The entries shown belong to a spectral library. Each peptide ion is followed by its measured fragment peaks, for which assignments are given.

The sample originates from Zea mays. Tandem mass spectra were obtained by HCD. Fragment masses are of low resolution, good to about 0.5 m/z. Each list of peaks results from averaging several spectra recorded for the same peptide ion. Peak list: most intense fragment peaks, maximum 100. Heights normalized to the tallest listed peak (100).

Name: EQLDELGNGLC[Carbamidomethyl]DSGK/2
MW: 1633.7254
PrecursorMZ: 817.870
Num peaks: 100
129.04 35 y1-H2O
130.16 13
136.15 8
147.09 18 y1
175.23 9
185.16 7
197.12 8
201.11 7
204.22 9 y2
212.12 11
220.96 14
223.17 8
227.22 7
229.21 13
230.10 7
240.06 69 b2-H2O
241.00 23
242.12 11
244.24 8
245.10 25
258.10 37 b2
259.00 9
282.19 7
291.19 19 y3
297.20 8
312.28 7
313.26 8
314.23 8
325.14 15
326.20 8
340.16 11
353.24 30 b3-H2O
354.15 7
357.19 7
359.15 8
370.35 6
371.22 7 b3
391.32 12
400.23 8
406.21 18 y4
407.25 7 y4 13C
422.27 7
425.15 9
428.31 14
454.29 8 y9 2+
466.38 11
468.26 16 b4-H2O
469.23 12
477.25 7
486.31 6 b4
496.39 9
506.81 7
514.45 7
555.32 7
559.33 13
566.29 39 y5
567.37 11 y5 13C
569.37 8
570.38 8
573.31 9
579.99 7
597.37 9 b5-H2O
598.06 7
600.34 10
607.10 7
615.39 9 b5
635.37 8
672.66 9
673.55 8
679.36 10 y6
684.63 7
685.53 11
736.39 28 y7
737.49 11 y7 13C
738.55 10
800.56 15
802.01 7
842.55 14
850.45 16 y8
851.53 8 y8 13C
889.49 7 y9-H2O
890.54 17
907.48 100 y9
908.44 41 y9 13C
909.41 10
1000.59 7
1002.65 8 y10-H2O
1020.49 32 y10
1021.57 13 y10 13C
1022.56 8
1025.65 12
1026.60 8
1131.60 8 y11-H2O
1149.60 16 y11
1150.65 8 y11 13C
1247.58 8 y12-NH3
1264.62 27 y12
1265.60 18 y12 13C
1377.71 15 y13
1378.71 13 y13 13C
Confidence: 0.99

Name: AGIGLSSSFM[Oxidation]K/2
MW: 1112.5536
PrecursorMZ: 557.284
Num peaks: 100
120.16 3
129.11 8 b2
130.11 3
136.12 2
141.13 3
143.12 11
147.13 4 y1
159.10 2
169.07 6
171.09 9
175.14 7
181.07 3
183.17 2
185.12 3
187.04 3
189.13 3
197.12 5
199.09 16
211.06 2
213.05 2
214.11 3 a3
217.01 7
226.10 2
228.06 4
230.15 5
240.11 7
242.13 4 b3
246.17 2
252.04 4
254.08 2
256.12 2
258.09 2
270.20 4
271.14 5 a4
280.11 6
294.08 8 y2
295.06 2
298.05 27
299.09 13 b4
300.13 2
310.11 4
311.17 3
313.17 2
316.07 12
339.15 3
341.14 2
342.31 2
343.25 19
347.15 4
367.19 3
377.17 3
383.15 2
384.16 7
385.16 2
391.11 2
399.58 2
401.22 2
411.19 2
412.27 2
429.11 2
440.25 2
441.13 5 y3
446.29 5
464.19 4
516.35 3
517.26 10
518.31 2
528.24 5 y4
548.42 4
551.23 4
552.18 2
561.20 2
588.31 10
589.24 2
615.19 6 y5
616.27 2 y5 13C
638.25 17
639.20 4
667.38 2
668.30 3
669.30 2
684.52 2
685.38 100
686.32 33
702.24 22 y6
703.27 6 y6 13C
751.33 5
752.28 2
790.31 2
798.42 13
799.44 5
808.39 21
809.39 9
815.36 6 y7
816.33 3 y7 13C
854.33 2 y8-H2O
872.34 28 y8
873.33 10 y8 13C
897.53 3
898.50 2
Confidence: 0.99